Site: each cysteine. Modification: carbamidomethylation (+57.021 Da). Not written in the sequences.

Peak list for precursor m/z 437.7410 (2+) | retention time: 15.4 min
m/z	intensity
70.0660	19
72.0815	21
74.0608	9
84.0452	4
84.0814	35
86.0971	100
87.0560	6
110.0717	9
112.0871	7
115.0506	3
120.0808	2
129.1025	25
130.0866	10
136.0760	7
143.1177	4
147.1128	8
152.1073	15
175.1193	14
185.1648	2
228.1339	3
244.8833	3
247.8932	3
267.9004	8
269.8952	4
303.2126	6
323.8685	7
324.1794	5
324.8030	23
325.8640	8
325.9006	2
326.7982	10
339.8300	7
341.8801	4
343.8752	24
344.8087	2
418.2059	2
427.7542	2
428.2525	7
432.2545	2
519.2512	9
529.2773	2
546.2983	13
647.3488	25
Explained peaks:
m/z 147.1128: y(1)
m/z 303.2126: y(2)
m/z 432.2545: y(3)
m/z 546.2983: y(4)
m/z 647.3488: y(5)
m/z 324.1794: y(5)^2
m/z 115.0506: b(2)
m/z 228.1339: b(3)
m/z 129.1025: y(1)-18
m/z 130.0866: y(1)-17
m/z 529.2773: y(4)-17
m/z 87.0560: a(2)
m/z 74.0608: immonium T
m/z 84.0452: immonium E-18
m/z 84.0814: immonium K-17
m/z 86.0971: immonium L/I
m/z 112.0871: immonium R-17
Putative peptide: GGLTNERK
P(correct): 99%
PTMs: none | Molecular formula: C35H63N13O13 | Precursor error: +0.7 ppm | Intensity explained: 55% | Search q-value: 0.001 | Residues the ladder does not order: none

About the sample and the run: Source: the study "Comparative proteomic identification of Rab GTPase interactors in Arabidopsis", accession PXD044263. Species: Arabidopsis thaliana. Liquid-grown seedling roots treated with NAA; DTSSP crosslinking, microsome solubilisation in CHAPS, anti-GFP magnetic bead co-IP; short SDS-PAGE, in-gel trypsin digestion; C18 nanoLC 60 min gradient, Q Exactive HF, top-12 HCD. Recorded for this sample: strain: Col-0; material: roots; treatment: naphthyl acetic acid; dose: 5 µM; time: 3 days after treatment (17 days growth); medium: 0.3x Murashige and Skoog, 1% sucrose, liquid; extract: anti-GFP co-immunoprecipitation of crosslinked microsomes. The sample was digested using trypsin.